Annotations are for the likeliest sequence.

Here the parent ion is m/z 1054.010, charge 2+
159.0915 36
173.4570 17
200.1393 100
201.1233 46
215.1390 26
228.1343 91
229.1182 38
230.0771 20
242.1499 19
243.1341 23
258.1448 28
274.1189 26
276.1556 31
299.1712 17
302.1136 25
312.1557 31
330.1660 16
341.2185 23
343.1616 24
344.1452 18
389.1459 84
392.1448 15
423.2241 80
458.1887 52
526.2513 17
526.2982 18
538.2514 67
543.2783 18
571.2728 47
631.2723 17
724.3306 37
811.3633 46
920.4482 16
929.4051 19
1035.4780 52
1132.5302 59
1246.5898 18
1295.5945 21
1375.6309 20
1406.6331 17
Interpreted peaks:
ion	m/z
a2+	201.1233
b2+	229.1182
int. NII	341.2185
int. IDN	343.1616
b3+	344.1452
b4+	458.1887
y5-H2O+	543.2783
b5+	571.2728
y8+	920.4482
y9+	1035.4780
y10+	1132.5302
y11+	1295.5945
y12-NH3+	1406.6331
First choice: DIDNIIQYPN[Deamidated]AC[Carbamidomethyl]KDELGK
Confidence: likely, 75%
Not ruled out: none in contention

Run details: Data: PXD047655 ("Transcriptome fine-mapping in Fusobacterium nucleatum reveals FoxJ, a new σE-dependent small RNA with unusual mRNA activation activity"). Sample source (organism): Fusobacterium nucleatum subsp. nucleatum ATCC 23726. Sample conditions: strain: ATCC 23726; material: cells; genome: NZ_CP028109.1. The peptides come from proteins digested with trypsin. Spectra were recorded on Orbitrap Fusion using HCD fragmentation.